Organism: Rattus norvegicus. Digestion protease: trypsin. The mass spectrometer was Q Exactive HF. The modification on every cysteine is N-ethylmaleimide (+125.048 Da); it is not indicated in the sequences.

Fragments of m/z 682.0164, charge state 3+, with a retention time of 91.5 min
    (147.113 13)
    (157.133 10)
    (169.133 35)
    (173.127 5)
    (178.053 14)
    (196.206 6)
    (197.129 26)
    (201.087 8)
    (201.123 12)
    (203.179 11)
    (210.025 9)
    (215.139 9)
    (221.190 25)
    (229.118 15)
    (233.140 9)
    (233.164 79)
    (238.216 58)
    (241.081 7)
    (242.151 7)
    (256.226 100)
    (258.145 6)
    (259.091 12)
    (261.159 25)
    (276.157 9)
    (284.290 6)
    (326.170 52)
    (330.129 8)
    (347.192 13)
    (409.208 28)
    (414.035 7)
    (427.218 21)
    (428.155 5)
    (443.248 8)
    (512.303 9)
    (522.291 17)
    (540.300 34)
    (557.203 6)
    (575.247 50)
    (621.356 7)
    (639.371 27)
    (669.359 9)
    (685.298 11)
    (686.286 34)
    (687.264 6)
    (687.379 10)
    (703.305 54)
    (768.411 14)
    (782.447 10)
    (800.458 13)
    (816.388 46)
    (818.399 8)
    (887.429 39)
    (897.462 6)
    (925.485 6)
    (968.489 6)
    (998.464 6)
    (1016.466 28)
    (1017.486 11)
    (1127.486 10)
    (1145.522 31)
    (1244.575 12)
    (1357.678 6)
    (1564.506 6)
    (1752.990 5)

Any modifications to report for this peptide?
No modification to report.

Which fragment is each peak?
147.11 is y_1 +K; 276.16 is y_2 +E; 347.19 is y_3 +A; 575.25 is y_4 +C; 703.31 is y_5 +Q; 816.39 is y_6 +I; 887.43 is y_7 +A; 1016.47 is y_8 +E; 1145.52 is y_9 +E; 1244.58 is y_10 +V; 1357.68 is y_11 +L; 261.16 is b_2 +IF; 687.38 is b_6; 800.46 is b_7 +L; 258.15 is y_2-H2O; 685.30 is y_5-H2O; 686.29 is y_5-NH3; 998.46 is y_8-H2O; 1127.49 is y_9-H2O; 669.36 is b_6-H2O; 782.45 is b_7-H2O; 233.16 is a_2; 169.13 is int(PV-CO); 197.13 is int(PV); 201.09 is int(EA); 201.12 is int(VE-CO); 215.14 is int(TL); 229.12 is int(VE); 241.08 is int(EE-H2O); 242.15 is int(IQ); 259.09 is int(EE); 326.17 is int(PVE); 330.13 is int(EEA); 427.22 is int(PVET); 443.25 is int(VETL); 540.30 is int(PVETL); 557.20 is int(QCAE); 639.37 is int(PVETLV)

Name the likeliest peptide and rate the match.
IFPVETLVEEAIQCAEK
Probability: 99%